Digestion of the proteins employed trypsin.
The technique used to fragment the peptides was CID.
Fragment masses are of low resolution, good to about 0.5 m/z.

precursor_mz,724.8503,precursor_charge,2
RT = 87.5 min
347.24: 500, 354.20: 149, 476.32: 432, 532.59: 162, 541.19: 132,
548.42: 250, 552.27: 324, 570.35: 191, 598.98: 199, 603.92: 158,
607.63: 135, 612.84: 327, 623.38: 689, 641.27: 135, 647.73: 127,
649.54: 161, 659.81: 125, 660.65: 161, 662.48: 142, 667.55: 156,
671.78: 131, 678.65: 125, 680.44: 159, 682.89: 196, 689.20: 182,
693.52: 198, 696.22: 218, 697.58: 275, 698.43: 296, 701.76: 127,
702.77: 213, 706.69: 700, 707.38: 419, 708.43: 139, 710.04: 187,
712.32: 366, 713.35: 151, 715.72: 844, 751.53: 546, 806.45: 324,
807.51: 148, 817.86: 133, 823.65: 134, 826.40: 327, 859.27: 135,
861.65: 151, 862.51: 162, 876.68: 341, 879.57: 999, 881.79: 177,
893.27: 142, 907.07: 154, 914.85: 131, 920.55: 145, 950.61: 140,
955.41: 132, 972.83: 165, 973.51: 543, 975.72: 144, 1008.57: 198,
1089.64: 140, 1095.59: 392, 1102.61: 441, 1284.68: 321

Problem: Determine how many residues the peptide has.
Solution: Residues: 12.

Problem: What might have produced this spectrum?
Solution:
1. [Gln->pyro-Glu]-QLESEQQFESLK	99%

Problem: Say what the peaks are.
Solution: y3 (347.24); b3 (354.20); y4 (476.32); y9^2 (548.42); b5-H2O (552.27); b5 (570.35); y10^2 (612.84); y5 (623.38); b6-H2O (680.44); b6 (698.43); precursor-H2O^2 (715.72); y6 (751.53); b7 (826.40); y7-NH3 (862.51); y7 (879.57); b8-H2O (955.41); b8 (973.51); y8 (1008.57); y9 (1095.59); b9 (1102.61); b11-H2O (1284.68)

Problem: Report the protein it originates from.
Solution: Thioredoxin homolog (NWMN_1637, A0A0H3K931), residues 3 to 14.

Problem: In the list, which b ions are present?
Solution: b3, b5, b6, b7, b8 and b9.